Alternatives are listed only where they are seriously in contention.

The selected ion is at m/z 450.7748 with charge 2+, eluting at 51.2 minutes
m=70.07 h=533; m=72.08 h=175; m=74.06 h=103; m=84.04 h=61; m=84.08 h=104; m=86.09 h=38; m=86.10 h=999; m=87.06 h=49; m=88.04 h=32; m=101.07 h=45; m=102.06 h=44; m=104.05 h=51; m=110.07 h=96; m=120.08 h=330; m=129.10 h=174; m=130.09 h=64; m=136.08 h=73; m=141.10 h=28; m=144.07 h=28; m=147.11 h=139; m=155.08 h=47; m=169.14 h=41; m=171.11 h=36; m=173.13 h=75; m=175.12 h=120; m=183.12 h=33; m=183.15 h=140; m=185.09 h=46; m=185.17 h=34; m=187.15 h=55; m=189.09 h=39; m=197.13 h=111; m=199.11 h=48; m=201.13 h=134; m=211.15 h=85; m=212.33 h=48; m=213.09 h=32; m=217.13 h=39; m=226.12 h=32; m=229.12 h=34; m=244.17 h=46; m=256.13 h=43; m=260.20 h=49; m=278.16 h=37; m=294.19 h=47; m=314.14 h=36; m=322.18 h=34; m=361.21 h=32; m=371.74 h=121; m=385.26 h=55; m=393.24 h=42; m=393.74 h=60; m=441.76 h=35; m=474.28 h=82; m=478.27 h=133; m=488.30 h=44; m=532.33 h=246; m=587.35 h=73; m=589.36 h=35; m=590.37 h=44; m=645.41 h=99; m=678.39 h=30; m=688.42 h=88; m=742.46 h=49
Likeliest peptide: TGPLFLPR [0.75]
Explained peaks: 70.07: imm P | 74.06: a1 | 86.10: imm L/I | 120.08: imm F | 155.08: int. GP | 175.12: y1 | 183.15: int. PL-CO | 211.15: int. PL | 256.13: b3 | 371.74: y6²⁺ | 385.26: y3 | 441.76: prec-H2O²⁺ | 532.33: y4 | 645.41: y5 | 742.46: y6

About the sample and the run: Origin (species): Homo sapiens. Conditions of this sample: strain: HK-2; material: cells. The protease used was trypsin. Spectra were recorded on Q Exactive using HCD fragmentation.